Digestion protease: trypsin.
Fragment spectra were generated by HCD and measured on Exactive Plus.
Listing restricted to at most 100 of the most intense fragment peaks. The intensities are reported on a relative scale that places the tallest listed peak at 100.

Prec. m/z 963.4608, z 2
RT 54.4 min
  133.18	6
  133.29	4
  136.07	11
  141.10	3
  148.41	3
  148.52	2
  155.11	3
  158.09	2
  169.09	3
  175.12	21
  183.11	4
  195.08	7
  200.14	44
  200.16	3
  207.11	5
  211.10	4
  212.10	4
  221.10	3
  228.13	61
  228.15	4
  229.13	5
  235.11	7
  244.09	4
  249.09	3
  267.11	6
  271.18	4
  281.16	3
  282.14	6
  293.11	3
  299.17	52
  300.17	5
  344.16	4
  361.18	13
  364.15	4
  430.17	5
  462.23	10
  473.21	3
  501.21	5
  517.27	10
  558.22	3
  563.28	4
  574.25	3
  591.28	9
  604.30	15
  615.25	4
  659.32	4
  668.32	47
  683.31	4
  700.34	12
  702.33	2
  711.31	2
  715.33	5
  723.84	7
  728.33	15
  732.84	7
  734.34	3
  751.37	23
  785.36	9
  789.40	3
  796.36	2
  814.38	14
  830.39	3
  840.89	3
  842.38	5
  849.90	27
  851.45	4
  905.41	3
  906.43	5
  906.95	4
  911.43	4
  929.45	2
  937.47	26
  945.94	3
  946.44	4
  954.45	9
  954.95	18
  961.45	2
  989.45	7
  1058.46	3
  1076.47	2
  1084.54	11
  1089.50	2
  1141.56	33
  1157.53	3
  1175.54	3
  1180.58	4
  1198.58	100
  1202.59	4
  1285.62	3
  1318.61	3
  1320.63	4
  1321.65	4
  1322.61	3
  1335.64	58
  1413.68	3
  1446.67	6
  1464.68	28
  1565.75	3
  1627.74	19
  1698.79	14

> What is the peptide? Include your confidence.
NIAYEHGGFSVFSGVGER
How sure: very strong

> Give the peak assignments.
228.13 b2
235.11 internal AY
267.11 internal EH
271.18 a3
281.16 b3-18
282.14 b3-17
299.17 b3
344.16 y3-17
361.18 y3
364.15 internal AYE
430.17 internal YEH
462.23 b4
501.21 internal AYEH
517.27 y5
563.28 a5
574.25 b5-17
591.28 b5
604.30 y6
659.32 y13-18(2+)
668.32 y13(2+)
700.34 a6
711.31 b6-17
723.84 y14-18(2+)
728.33 b6
732.84 y14(2+)
751.37 y7
785.36 b7
814.38 y15(2+)
840.89 y16-18(2+)
842.38 b8
849.90 y16(2+)
906.43 y17(2+)
937.47 y9
954.45 prec-18(2+)
954.95 prec-17(2+)
961.45 a9
989.45 b9
1058.46 b10-18
1076.47 b10
1084.54 y10
1141.56 y11
1157.53 b11-18
1175.54 b11
1180.58 y12-18
1198.58 y12
1318.61 y13-17
1322.61 b12
1335.64 y13
1446.67 y14-18
1464.68 y14
1627.74 y15
1698.79 y16